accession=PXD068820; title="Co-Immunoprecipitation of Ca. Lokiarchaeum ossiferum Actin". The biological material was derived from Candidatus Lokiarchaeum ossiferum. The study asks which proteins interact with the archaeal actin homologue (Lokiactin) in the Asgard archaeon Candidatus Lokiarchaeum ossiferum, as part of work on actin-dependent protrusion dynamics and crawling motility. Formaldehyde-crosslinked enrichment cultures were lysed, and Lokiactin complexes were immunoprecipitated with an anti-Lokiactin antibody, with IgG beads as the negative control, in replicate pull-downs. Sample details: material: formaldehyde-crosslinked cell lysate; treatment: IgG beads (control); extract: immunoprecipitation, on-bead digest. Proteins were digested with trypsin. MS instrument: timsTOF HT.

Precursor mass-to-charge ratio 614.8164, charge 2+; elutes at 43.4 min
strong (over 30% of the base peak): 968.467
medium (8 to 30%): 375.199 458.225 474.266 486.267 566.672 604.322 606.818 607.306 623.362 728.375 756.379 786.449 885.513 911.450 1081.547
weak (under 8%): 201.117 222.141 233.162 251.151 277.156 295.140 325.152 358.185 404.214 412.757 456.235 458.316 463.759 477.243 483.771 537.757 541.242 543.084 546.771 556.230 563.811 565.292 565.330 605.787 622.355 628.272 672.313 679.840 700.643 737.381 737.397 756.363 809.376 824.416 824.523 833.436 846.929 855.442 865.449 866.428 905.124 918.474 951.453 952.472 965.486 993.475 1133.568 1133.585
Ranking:
1. FLGSSDGGLTFK [firm, 99%]
PTMs: none
Formula: C56H85N13O18
Calculated monoisotopic mass: 1227.6136 Da
Precursor error: +3.8 ppm
Explained intensity: 30%
Backbone bonds with an ion: 7 of 11
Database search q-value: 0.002
Neutral mass: 1227.618 Da
Order not shown by the fragments: G8-K12
Explained peaks:
968.467,y10+
911.450,y9+
1081.547,y11+
233.162,a2+
622.355,y6+
824.416,y8+
951.453,y10-NH3+
456.235,y9++
565.330,y5+
277.156,y2-NH3+
737.381,y7+